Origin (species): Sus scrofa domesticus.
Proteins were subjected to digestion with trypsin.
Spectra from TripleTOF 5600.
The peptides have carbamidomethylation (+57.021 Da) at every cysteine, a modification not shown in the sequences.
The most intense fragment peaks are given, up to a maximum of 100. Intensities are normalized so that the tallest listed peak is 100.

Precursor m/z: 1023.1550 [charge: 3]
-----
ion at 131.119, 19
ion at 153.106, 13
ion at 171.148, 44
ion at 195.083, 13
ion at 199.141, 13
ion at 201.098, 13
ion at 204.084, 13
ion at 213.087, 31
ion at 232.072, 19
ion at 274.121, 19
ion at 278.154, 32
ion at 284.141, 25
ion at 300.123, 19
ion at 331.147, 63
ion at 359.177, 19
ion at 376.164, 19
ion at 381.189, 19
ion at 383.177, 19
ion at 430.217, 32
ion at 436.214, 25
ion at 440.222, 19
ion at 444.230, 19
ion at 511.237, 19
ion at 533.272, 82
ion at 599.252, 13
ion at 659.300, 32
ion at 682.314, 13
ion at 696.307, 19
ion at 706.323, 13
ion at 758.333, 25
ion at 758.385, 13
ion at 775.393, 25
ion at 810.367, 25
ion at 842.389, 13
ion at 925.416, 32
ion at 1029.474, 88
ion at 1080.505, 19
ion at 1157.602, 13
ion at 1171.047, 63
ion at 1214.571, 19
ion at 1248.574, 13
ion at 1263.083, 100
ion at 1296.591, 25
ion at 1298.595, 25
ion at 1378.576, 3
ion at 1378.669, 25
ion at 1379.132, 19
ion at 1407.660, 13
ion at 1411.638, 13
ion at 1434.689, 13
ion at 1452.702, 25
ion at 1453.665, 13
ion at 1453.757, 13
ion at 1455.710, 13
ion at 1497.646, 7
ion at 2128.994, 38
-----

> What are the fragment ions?
y2+ at 278.154 | y4+ at 436.214 | y5+ at 533.272 | y7+ at 810.367 | y8+ at 925.416 | y11+ at 1296.591 | y13+ at 1452.702 | y18++ at 1029.474 | y19+ at 2128.994 | y21++ at 1171.047 | y22++ at 1214.571 | y23++ at 1263.083 | y24++ at 1298.595 | b2+ at 199.141 | y13-H2O+ at 1434.689 | a2+ at 171.148 | int PD at 213.087 | int IC at 274.121 | int VICA at 444.230

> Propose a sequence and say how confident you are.
VVICAPSPDAPMFVMGVNEKDYNPGTMK, secure

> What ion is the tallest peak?
m/z 1263.083 is labelled y23++, which refers to the last 23 residues (PSPDAPMFVMGVNEKDYNPGTMK), charge 2+.

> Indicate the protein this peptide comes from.
Glyceraldehyde-3-phosphate dehydrogenase (A0A8D1W7N8), residues 192 to 219 (not unique: other genes encoding it, 6).